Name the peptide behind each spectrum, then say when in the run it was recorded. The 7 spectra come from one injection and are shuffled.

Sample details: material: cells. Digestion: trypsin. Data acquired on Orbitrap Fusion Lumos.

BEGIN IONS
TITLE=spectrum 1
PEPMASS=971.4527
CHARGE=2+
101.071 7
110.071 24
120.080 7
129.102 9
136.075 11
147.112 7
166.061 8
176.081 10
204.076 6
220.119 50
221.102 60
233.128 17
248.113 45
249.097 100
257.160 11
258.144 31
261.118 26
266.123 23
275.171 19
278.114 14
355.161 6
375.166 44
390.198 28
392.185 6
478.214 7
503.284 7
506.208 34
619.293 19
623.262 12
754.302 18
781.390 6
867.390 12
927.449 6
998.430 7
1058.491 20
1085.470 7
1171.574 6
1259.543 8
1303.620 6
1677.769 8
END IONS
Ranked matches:
  QHPYNMIMFNYLDQK | secure
Fragment ions:
147.112: y1
275.171: y2
390.198: y3
503.284: y4
927.449: y7
1058.491: y8
1171.574: y9
266.123: b2
129.102: y1-18
257.160: y2-18
258.144: y2-17
248.113: b2-18
249.097: b2-17
623.262: b5-17
754.302: b6-17
867.390: b7-17
998.430: b8-17
1259.543: b10-17
101.071: a1
278.114: int YN
375.166: int PYN
506.208: int PYNM
110.071: immonium H
120.080: immonium F
136.075: immonium Y
Eluted at 12.1 min

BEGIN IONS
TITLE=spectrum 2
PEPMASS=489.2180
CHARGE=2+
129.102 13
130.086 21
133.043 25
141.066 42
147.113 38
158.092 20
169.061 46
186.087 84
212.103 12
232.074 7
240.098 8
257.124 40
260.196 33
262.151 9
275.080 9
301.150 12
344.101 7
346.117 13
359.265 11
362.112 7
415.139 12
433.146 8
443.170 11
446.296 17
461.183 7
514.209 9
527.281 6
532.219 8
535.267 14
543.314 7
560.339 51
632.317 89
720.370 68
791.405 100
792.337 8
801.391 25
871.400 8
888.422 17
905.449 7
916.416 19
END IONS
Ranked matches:
  ANC(cam)PC(cam)ISR | secure
Fragment ions:
262.151: y2
535.267: y4
632.317: y5
186.087: b2
346.117: b3
443.170: b4
169.061: b2-17
158.092: a2
133.043: immonium C(cam)
Eluted at 3.6 min

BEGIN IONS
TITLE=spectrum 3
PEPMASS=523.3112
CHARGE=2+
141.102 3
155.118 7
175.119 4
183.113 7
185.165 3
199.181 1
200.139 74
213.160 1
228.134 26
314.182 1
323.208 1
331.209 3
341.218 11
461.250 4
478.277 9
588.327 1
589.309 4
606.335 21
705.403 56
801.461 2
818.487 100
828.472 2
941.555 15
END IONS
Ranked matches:
  NIIVQFGVR | secure
Fragment ions:
175.119: y1
331.209: y3
478.277: y4
606.335: y5
705.403: y6
818.487: y7
228.134: b2
341.218: b3
314.182: y3-17
461.250: y4-17
589.309: y5-17
801.461: y7-17
323.208: b3-18
200.139: a2
185.165: int IV-28
213.160: int IV
Eluted at 11.1 min

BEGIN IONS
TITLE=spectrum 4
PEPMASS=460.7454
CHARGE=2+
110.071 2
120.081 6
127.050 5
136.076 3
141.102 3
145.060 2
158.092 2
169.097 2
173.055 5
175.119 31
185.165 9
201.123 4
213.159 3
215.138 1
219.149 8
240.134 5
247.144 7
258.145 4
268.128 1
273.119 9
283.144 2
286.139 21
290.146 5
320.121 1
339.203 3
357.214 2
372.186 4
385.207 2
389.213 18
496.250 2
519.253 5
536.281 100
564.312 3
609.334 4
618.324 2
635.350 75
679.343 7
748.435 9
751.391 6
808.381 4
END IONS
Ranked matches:
  GDIVFVDR | secure
Fragment ions:
175.119: y1
290.146: y2
389.213: y3
536.281: y4
635.350: y5
748.435: y6
173.055: b2
286.139: b3
385.207: b4
158.092: y1-17
273.119: y2-17
372.186: y3-17
519.253: y4-17
618.324: y5-17
268.128: b3-18
145.060: a2
258.145: a3
357.214: a4
185.165: int IV-28
213.159: int IV
219.149: int VF-28
247.144: int VF
120.081: immonium F
Eluted at 9.1 min

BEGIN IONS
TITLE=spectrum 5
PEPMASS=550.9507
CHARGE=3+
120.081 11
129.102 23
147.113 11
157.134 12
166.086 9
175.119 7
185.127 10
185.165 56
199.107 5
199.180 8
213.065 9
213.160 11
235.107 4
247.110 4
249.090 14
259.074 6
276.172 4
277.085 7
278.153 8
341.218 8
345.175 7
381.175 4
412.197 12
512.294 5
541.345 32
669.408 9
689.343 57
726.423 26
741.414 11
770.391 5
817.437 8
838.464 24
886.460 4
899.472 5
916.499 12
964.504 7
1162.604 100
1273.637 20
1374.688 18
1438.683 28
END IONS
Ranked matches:
  LVM(ox)EPTFKPWQMK | secure
Fragment ions:
147.113: y1
278.153: y2
689.343: y5
345.175: y5^2
817.437: y6
964.504: y7
1162.604: y9
1438.683: y11
213.160: b2
129.102: y1-18
1273.637: y10-18
1374.688: y11-64
185.165: a2
199.107: int PT
247.110: int VM(ox)
249.090: int M(ox)E-28
259.074: int M(ox)E-18
276.172: int FK
277.085: int M(ox)E
412.197: int PWQ
120.081: immonium F
Eluted at 9.9 min

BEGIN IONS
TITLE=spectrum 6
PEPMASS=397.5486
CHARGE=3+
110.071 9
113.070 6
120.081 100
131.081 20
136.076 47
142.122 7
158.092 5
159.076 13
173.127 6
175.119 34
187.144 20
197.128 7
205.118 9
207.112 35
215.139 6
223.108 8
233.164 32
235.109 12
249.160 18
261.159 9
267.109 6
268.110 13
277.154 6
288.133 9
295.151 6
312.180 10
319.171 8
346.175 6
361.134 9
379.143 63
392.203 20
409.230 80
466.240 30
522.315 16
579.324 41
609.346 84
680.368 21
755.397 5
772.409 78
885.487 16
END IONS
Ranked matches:
  ASFLYSLPHR | secure
Fragment ions:
175.119: y1
312.180: y2
409.230: y3
205.118: y3^2
522.315: y4
609.346: y5
772.409: y6
885.487: y7
159.076: b2
158.092: y1-17
295.151: y2-17
392.203: y3-17
288.133: b3-18
131.081: a2
207.112: int SF-28
233.164: int FL-28
235.109: int SF
249.160: int LY-28
261.159: int FL
277.154: int LY
110.071: immonium H
120.081: immonium F
136.076: immonium Y
Eluted at 9.1 min

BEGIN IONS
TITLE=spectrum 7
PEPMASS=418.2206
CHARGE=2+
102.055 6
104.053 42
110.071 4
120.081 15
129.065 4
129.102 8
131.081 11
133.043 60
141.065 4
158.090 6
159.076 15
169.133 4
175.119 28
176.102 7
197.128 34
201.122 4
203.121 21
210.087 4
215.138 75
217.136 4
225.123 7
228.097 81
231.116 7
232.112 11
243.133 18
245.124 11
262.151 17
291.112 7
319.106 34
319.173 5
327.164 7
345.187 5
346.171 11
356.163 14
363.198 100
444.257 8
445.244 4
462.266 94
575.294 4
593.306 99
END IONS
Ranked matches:
  ELMVTSR | secure
Fragment ions:
175.119: y1
262.151: y2
363.198: y3
462.266: y4
593.306: y5
243.133: b2
158.090: y1-17
245.124: y2-17
345.187: y3-18
346.171: y3-17
444.257: y4-18
445.244: y4-17
575.294: y5-18
225.123: b2-18
356.163: b3-18
102.055: a1
215.138: a2
201.122: int VT
203.121: int MV-28
231.116: int MV
104.053: immonium M
Eluted at 5.7 min